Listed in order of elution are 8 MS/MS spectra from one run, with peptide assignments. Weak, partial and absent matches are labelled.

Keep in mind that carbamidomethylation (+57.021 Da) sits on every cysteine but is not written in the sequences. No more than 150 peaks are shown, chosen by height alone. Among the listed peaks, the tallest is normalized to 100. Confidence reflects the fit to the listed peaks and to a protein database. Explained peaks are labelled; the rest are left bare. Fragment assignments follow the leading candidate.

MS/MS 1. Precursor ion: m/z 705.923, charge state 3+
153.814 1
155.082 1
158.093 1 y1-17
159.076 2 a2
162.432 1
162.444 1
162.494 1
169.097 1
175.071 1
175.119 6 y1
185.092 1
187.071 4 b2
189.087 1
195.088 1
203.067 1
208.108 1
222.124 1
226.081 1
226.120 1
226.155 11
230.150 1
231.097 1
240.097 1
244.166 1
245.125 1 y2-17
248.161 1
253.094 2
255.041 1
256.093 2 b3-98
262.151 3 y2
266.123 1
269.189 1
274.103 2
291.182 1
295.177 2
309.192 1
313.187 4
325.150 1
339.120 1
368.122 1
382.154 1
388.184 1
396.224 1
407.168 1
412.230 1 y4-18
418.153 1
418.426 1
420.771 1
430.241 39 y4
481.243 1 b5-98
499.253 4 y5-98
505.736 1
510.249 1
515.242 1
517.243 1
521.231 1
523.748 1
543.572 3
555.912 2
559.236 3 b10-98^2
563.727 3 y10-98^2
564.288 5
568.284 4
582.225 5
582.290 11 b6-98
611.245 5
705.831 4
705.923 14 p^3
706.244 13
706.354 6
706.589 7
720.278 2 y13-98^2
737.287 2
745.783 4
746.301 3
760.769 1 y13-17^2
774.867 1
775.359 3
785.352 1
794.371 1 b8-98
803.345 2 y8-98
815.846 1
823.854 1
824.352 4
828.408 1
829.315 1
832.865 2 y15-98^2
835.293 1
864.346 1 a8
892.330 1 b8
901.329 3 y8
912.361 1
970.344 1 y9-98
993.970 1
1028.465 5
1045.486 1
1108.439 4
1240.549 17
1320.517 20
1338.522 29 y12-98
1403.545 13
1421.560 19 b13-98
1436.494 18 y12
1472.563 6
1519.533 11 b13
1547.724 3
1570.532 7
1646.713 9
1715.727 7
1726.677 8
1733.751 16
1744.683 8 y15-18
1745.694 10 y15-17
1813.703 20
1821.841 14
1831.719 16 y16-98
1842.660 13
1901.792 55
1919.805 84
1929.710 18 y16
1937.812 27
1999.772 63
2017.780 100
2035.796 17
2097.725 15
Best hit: ADS(+79.97)PKTPDRS(+79.97)GCSS(+79.97)PASR 80% / ADS(+79.97)PKTPDRS(+79.97)GCS(+79.97)SPASR 5%

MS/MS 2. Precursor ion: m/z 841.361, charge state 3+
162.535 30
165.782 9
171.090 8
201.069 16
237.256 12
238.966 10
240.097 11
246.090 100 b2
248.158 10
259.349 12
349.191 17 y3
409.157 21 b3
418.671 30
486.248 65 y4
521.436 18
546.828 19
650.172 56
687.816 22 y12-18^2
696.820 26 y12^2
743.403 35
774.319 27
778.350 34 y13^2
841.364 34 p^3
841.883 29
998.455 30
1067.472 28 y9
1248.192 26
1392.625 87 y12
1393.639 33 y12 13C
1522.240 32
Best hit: MNYTAEQEYPDLSQHNN(+0.98)HMAK 65% / MNYTAEQEYPDLSQHN(+0.98)NHMAK 15% / something unlisted 20%

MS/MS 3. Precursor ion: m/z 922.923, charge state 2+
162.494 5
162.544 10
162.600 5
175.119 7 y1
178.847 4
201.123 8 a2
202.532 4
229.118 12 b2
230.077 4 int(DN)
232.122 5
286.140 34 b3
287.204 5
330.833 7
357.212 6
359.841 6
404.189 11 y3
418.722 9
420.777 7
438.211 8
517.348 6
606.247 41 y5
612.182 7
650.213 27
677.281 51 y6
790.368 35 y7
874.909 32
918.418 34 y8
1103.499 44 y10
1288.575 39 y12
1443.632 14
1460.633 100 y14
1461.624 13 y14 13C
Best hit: DLGVGN(+0.98)GQNAQLASDNDR 90%
Intensity explained: 72%

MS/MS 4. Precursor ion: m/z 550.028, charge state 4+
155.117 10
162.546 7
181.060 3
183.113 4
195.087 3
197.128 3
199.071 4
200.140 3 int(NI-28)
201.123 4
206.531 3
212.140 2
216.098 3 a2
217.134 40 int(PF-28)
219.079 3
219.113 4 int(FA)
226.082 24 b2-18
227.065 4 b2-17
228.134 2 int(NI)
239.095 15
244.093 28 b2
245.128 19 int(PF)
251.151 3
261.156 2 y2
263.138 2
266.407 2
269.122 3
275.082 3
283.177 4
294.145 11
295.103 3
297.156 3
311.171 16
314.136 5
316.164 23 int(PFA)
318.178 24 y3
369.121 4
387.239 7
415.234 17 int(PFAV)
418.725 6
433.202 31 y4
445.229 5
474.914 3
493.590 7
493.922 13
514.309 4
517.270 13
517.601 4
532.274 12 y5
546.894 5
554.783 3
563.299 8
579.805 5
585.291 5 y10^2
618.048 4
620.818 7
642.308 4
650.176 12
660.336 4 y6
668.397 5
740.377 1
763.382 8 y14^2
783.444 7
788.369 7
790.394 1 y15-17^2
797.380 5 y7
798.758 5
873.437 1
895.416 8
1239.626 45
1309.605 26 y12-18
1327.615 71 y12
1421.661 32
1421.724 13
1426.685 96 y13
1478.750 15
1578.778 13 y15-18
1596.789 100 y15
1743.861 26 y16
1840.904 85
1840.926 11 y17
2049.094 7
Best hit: ENIPFAVVGTDKEHQVN(+0.98)GNK 99%
Intensity explained: 56%

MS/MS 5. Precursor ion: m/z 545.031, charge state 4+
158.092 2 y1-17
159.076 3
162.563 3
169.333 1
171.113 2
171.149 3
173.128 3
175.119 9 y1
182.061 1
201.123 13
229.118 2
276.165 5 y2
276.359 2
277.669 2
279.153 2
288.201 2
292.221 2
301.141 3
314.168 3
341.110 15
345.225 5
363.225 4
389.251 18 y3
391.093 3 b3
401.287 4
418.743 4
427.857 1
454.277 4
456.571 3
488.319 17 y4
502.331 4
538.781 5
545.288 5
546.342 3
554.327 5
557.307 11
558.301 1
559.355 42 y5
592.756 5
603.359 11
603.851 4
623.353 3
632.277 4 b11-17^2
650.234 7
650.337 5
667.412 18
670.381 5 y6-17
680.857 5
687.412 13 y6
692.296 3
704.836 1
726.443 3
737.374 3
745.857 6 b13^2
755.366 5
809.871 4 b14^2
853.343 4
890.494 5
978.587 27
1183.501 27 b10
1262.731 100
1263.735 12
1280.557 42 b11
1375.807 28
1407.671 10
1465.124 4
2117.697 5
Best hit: N(+0.98)CDVHKLEEGPPLQAVLTR 98%
Intensity explained: 33%

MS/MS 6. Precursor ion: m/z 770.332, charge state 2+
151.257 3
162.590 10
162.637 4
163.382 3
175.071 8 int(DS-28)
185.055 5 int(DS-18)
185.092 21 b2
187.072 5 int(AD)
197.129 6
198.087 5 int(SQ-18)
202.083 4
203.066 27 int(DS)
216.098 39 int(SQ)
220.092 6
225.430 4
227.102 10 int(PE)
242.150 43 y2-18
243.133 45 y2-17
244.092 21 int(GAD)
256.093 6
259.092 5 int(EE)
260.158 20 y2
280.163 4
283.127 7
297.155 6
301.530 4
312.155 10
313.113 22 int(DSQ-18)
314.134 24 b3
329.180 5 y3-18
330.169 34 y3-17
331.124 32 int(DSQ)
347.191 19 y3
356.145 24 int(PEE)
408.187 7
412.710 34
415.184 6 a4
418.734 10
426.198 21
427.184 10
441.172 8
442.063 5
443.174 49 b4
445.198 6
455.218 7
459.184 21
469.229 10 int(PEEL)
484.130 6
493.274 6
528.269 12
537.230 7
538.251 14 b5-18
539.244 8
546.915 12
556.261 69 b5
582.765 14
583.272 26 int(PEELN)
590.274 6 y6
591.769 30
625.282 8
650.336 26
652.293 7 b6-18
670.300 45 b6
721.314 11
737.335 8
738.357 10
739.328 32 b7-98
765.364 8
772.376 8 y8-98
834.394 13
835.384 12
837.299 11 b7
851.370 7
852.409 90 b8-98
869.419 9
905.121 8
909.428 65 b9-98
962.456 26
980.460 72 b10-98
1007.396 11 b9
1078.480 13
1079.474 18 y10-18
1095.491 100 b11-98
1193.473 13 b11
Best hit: SPEELNS(+79.97)LGADSQL 99%
Intensity explained: 70% | Termini: one end was not made by the enzyme

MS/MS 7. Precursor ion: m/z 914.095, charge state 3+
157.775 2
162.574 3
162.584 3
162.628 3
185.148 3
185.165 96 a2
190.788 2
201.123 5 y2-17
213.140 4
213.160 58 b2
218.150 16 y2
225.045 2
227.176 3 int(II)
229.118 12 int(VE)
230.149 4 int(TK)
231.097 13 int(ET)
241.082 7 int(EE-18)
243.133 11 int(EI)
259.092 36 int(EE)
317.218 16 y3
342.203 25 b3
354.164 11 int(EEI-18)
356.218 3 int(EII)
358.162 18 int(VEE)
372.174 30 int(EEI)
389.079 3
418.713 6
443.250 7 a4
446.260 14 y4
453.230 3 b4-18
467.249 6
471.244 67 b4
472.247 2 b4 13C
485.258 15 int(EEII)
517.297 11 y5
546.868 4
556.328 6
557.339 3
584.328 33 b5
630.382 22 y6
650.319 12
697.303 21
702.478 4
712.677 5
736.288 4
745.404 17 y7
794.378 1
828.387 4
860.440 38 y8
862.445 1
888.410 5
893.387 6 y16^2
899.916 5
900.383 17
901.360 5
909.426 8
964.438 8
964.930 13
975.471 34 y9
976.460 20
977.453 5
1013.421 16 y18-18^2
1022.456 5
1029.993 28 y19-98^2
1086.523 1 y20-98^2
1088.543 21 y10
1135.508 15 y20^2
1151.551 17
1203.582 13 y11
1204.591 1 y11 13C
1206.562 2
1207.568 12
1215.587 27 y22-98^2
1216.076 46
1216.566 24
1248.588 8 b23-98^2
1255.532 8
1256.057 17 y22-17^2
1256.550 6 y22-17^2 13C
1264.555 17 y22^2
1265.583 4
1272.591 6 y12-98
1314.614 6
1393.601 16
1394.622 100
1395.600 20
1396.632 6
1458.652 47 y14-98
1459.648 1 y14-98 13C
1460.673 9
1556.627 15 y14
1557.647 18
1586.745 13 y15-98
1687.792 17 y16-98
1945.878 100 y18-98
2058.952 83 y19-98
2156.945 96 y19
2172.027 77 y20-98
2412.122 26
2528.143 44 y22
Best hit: IVEEIIQ(+0.98)ETKGES(+79.97)DLDDDLAEVAK 90%
Intensity explained: 72%

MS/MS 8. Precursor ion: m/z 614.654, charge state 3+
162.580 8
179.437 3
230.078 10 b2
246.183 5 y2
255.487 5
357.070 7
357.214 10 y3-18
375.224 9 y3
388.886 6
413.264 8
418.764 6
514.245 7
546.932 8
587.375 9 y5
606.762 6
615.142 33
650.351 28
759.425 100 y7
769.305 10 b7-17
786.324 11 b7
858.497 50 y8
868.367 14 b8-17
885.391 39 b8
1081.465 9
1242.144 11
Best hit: NN(+0.98)INAEEVVVGDLVEVK 70% / N(+0.98)NINAEEVVVGDLVEVK 25%

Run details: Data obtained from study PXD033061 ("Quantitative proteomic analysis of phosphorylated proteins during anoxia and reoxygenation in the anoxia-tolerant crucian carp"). Sample from Carassius carassius. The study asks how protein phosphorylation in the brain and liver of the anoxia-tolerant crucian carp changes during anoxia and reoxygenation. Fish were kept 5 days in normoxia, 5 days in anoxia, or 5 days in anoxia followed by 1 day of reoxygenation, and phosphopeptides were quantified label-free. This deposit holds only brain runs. Sample details: material: brain; extract: phosphopeptides (TiO2 enrichment). Peptides were produced with trypsin as the protease. Spectra were acquired on Q Exactive.